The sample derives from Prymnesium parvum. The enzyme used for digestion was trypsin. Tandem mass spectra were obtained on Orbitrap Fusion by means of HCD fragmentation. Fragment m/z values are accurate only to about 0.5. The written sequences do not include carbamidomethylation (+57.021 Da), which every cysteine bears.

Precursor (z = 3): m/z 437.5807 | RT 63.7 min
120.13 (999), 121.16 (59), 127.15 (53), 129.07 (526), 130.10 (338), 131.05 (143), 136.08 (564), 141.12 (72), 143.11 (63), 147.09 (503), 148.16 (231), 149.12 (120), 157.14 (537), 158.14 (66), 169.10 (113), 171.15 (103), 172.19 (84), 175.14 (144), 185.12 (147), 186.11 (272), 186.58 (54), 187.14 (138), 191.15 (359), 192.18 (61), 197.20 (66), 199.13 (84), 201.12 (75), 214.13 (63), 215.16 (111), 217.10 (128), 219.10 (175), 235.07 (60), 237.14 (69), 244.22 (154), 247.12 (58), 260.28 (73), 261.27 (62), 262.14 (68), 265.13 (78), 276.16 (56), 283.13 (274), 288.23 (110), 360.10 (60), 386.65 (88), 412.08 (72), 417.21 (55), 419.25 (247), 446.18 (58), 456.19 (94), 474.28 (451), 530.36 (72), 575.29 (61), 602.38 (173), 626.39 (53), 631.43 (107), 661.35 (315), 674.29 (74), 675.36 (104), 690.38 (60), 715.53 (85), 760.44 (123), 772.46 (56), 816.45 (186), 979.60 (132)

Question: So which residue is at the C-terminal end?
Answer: K, that is, lysine.

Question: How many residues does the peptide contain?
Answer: The peptide is 11 residues long.

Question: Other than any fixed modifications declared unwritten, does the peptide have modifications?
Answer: The answer is no.

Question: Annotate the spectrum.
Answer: imm F at 120.13, y1-H2O at 129.07, imm Y at 136.08, y1 at 147.09, a2 at 157.14, b2 at 185.12, y2 at 276.16, y3-NH3 at 360.10, b7(2+) at 419.25, y4-H2O at 456.19, y4 at 474.28, y5 at 602.38, y6 at 715.53, y7 at 816.45, y8 at 979.60

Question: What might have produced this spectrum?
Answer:
  LAFYTIKPTEK 99%